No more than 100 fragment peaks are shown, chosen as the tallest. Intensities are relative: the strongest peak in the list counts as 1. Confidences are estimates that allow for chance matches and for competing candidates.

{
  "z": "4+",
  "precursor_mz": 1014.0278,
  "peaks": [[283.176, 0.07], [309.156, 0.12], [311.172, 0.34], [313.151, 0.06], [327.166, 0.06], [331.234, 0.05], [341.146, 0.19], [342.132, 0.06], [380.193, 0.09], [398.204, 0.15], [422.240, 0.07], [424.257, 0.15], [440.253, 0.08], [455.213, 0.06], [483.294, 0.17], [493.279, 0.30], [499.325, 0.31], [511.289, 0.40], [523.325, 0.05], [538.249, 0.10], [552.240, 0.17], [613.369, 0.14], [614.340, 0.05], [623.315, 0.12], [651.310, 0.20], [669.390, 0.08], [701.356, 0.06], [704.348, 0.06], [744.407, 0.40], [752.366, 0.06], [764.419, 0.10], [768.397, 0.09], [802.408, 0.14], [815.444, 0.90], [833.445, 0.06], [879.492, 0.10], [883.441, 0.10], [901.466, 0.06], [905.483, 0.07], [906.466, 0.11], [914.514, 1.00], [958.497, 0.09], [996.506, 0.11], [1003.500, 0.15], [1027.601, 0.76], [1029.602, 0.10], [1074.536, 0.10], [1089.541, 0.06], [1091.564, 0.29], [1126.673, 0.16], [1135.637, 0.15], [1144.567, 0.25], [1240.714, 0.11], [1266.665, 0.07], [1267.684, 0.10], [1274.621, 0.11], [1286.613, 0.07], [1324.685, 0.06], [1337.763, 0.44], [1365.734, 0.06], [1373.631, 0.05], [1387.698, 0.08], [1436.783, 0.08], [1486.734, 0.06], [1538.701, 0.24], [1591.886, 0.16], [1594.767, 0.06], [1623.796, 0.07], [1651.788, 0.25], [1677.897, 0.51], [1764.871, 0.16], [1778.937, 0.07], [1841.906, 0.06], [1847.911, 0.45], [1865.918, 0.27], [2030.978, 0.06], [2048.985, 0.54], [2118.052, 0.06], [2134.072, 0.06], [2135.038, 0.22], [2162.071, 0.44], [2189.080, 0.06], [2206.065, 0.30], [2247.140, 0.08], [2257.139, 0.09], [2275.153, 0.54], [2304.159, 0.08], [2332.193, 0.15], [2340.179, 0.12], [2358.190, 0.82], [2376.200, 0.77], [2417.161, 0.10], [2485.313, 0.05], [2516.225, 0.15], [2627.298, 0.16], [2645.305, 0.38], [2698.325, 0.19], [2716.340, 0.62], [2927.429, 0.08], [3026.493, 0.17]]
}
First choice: APAGTLPGVSSFQLHFADHDILTPGDAPNVLVAMNPAALK
ID confidence: strong, 90%
Theoretical neutral mass: 4052.0830 Da
Precursor mass error: -0.2 ppm
Matched intensity: 63%
Backbone bonds with an ion: 17 of 39
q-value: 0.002
Neutral mass: 4052.082 Da
Marked peaks: 311.172 -> internal-PNV, 327.166 -> internal-PAGT, 331.234 -> y3, 341.146 -> internal-PGDA, 380.193 -> b5-H2O, 398.204 -> b5, 424.257 -> internal-PNVL, 440.253 -> internal-PAGTL, 483.294 -> a6, 493.279 -> b6-H2O, 499.325 -> y5, 511.289 -> b6, 523.325 -> internal-PNVLV, 552.240 -> internal-PGDAPN, 613.369 -> y6, 669.390 -> y13^2+, 744.407 -> y7, 815.444 -> y8, 833.445 -> b10-H2O, 914.514 -> y9, 1027.601 -> y10, 1126.673 -> y11, 1240.714 -> y12, 1337.763 -> y13, 1677.897 -> y17, 1778.937 -> y18, 2030.978 -> b20-H2O, 2048.985 -> b20, 2134.072 -> a21, 2162.071 -> b21, 2247.140 -> a22, 2275.153 -> b22, 2358.190 -> b23-H2O, 2376.200 -> b23, 2627.298 -> b26-H2O, 2645.305 -> b26, 2698.325 -> b27-H2O, 2716.340 -> b27, 2927.429 -> b29, 3026.493 -> b30

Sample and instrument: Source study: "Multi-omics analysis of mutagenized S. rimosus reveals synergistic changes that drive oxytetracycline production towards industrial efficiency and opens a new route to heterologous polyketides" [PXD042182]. Source species: Streptomyces rimosus subsp. rimosus. Sample details: material: cells. The proteins underwent trypsin digestion. Data were collected on Q Exactive HF. The peak lists were processed by MaxQuant, which moves fragments of known charge to their 1+ m/z.